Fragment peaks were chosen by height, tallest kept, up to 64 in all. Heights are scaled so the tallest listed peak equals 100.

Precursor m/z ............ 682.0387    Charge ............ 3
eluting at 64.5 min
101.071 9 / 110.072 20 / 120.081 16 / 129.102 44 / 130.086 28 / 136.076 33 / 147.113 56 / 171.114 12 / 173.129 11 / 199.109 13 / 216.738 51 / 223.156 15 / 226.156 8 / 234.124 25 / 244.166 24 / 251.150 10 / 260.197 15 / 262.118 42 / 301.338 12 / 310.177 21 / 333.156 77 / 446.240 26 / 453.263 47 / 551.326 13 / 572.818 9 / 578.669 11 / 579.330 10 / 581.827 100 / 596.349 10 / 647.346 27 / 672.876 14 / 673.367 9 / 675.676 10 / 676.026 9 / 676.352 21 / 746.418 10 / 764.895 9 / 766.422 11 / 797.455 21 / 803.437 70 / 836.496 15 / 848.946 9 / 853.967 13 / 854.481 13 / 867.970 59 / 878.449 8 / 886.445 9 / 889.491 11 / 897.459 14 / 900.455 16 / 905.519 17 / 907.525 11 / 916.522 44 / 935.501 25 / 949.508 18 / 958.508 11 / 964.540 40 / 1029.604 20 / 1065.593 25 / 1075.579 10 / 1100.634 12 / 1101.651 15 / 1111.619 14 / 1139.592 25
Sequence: VNGRPLEMIEPRTLQYK, fairly high
Modifications: none; Elemental formula: C90H150N26O26S; Mass error: +0.4 ppm; Cleavages seen: 6 of 16; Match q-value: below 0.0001
Annotated peaks: 147.11 = y1 +K, 310.18 = y2 +Y, 551.33 = y4 +LQ, 905.52 = y7 +PRT, 453.26 = y7^2, 766.42 = b7, 897.46 = b8 +M, 1139.59 = b10 +IE, 867.97 = b15^2, 949.51 = b16^2 +Y, 129.10 = y1-H2O, 130.09 = y1-NH3, 676.03 = prec-H2O^3, 596.35 = PRTLQ internal, 101.07 = Q immonium, 136.08 = Y immonium

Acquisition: The specimen is from Mus musculus. Label-free total protein approach proteomics comparing young (1 month) and aged (22 month) mouse brains. Hippocampus, frontal cortex and cerebellum from five animals per age group were analysed to assess age-related changes in energy metabolism and neurotransmission proteins. Sample details: strain: C57BL/10J; extract: SDS lysate, MED FASP LysC and trypsin digest. Enzymatic digestion was performed using trypsin. Spectra were recorded on Q Exactive HF using HCD fragmentation.